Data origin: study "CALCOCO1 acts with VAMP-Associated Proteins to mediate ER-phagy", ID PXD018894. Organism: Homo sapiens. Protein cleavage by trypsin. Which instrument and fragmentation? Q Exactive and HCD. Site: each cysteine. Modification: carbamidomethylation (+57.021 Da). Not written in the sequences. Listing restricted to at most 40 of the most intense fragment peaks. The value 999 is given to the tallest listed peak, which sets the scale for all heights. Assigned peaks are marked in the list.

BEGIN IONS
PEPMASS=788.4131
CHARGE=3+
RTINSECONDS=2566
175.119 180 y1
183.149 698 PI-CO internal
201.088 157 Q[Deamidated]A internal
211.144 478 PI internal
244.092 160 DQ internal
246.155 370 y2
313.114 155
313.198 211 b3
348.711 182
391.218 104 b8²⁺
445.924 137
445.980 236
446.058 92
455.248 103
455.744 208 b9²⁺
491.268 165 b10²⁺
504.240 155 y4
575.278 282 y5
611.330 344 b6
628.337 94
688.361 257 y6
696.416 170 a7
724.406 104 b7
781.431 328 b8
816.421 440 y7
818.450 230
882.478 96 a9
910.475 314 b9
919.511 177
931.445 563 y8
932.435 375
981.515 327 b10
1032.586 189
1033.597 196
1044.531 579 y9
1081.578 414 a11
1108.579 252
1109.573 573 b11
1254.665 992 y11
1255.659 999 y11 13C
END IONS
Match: VGRPSNIGQ[Deamidated]AQPIIDQLAEEAR, confident, 99%
Mods: deamidation on Q9; Formula: C100H167N31O35; Share of listed intensity explained: 80%; Bonds covered: 15 of 21; From protein: Poly(U)-binding-splicing factor PUF60 (PUF60, Q9UHX1); Species: Homo sapiens; Observed mass: 2362.217 Da; Residues the ladder does not order: V1-R3, P4-N6, P12-I13